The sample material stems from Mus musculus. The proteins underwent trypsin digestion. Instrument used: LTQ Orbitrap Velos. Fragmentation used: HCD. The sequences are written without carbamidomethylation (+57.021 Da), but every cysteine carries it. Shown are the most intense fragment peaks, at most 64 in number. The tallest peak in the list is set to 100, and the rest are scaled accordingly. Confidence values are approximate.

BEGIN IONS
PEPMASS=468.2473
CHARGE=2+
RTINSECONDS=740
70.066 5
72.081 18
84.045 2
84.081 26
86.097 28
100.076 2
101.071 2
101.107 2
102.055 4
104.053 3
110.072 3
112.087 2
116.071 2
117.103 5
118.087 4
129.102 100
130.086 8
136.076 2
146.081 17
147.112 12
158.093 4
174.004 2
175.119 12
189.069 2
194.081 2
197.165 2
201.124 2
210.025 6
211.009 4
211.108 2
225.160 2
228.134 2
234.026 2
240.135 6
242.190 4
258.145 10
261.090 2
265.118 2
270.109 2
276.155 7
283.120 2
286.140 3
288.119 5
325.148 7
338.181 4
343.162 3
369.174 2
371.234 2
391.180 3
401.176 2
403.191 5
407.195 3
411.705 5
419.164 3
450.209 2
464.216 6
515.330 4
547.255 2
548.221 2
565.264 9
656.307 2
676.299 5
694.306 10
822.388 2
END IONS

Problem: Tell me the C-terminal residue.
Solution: Lysine, i.e. K.

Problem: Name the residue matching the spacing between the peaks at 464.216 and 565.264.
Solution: The step is 101.048; threonine (T) has residue mass 101.048 and matches it.

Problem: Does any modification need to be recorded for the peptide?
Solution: No, none.

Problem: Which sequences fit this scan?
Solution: LKETGMEK
Certainty: 0.99

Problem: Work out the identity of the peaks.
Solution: y1 +K (147.112) | y2 +E (276.155) | y3 +M (407.195) | y4 +G (464.216) | y5 +T (565.264) | y6 +E (694.306) | y7^2 +K (411.705) | y1-18 (129.102) | y1-17 (130.086) | y2-18 (258.145) | y5-18 (547.255) | y6-18 (676.299) | y7-17^2 (403.191) | b2-17 (225.160) | ETG-18 internal (270.109) | ETG internal (288.119) | imm. E-18 (84.045) | imm. K-17 (84.081) | imm. L/I (86.097) | imm. K (101.107) | imm. E (102.055) | imm. M (104.053)

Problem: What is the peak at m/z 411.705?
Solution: The m/z 411.705 peak is y7^2, meaning the last 7 residues (KETGMEK), charge 2+.

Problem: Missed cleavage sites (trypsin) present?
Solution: It contains 1, located after K2.

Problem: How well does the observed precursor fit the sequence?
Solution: We calculate m/z 468.2470, so the error is +0.7 ppm.